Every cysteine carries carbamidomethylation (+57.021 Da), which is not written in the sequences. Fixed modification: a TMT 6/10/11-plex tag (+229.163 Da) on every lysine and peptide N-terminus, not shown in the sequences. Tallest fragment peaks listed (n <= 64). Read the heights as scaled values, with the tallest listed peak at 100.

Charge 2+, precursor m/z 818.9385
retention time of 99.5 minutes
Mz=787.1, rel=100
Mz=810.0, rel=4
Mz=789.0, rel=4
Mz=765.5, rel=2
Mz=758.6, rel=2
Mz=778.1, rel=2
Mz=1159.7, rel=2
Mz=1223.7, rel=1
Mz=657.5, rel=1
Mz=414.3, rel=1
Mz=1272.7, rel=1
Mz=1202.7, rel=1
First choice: ALGWTGSTGAALM(+15.99)R
Probability correct: 90%
Calculated monoisotopic mass: 1635.8606 Da
Explained intensity: 9%
Bonds covered: 4 of 13
Protein match: Cytoplasmic 60S subunit biogenesis factor ZNF622 (ZNF622, Q969S3)
Organism: Homo sapiens
Precursor neutral mass: 1635.862 Da
Order not fixed by the main ion series: A1-L2, G3-W4, G6-A11, L12-R14
Marked peaks: 414.3: b2, 657.5: b4, 758.6: b5, 810.0: precursor-H2O 2+, 1202.7: b11, 1223.7: y12

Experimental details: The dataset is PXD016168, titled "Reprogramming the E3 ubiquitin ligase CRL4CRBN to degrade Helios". The sample material stems from Homo sapiens. Recorded for this sample: run type: fraction series; strain: Jurkat; material: cells; health: T-cell acute lymphoblastic leukemia cell line; time: 4 hours; tmt channels: vehicle (DMSO) x3, ALV1 1 µM, ALV2 1 µM; fraction: 19. Peptides were produced with trypsin as the protease. Acquisition: CID on Orbitrap Fusion Lumos. Fragment m/z values are accurate only to about 0.5.